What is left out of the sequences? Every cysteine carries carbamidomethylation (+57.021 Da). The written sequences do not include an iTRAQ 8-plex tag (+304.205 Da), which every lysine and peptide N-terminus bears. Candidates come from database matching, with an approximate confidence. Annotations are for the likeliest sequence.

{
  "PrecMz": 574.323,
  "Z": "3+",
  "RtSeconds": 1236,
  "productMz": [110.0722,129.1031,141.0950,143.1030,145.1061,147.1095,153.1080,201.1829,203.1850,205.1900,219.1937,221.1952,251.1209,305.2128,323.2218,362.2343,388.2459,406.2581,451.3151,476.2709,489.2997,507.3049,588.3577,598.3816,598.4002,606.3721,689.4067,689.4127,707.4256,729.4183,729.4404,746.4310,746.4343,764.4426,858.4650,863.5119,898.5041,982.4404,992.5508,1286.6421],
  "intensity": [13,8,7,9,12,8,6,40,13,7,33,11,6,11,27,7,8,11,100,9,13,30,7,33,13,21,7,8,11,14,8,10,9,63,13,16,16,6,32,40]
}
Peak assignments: 451.32 is y(1) +K, 598.38 is y(2) +F, 729.42 is y(3) +M, 858.47 is y(4) +E, 406.26 is b(1) +T, 507.30 is b(2) +T, 606.37 is b(3) +V, 707.43 is b(4) +T, 764.44 is b(5) +G, 863.51 is b(6) +V, 992.55 is b(7) +E, 489.30 is b(2)-H2O, 588.36 is b(3)-H2O, 689.41 is b(4)-H2O, 746.43 is b(5)-H2O, 305.21 is intact tag
Interpretation: TTVTGVEMFK (prob. 99%)
Matched intensity: 55%
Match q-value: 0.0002
Measured neutral mass: 1719.947 Da

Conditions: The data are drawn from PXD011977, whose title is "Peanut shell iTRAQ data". This sample is of Arachis hypogaea origin. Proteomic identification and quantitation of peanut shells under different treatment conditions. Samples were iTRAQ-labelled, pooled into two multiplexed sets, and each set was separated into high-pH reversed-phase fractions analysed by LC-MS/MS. Experimental condition: run type: fraction series; material: shell; extract: high-pH reversed-phase peptide fraction; itraq channels: mixed treatment conditions. The sample was digested using trypsin. Analysis was carried out on TripleTOF 5600.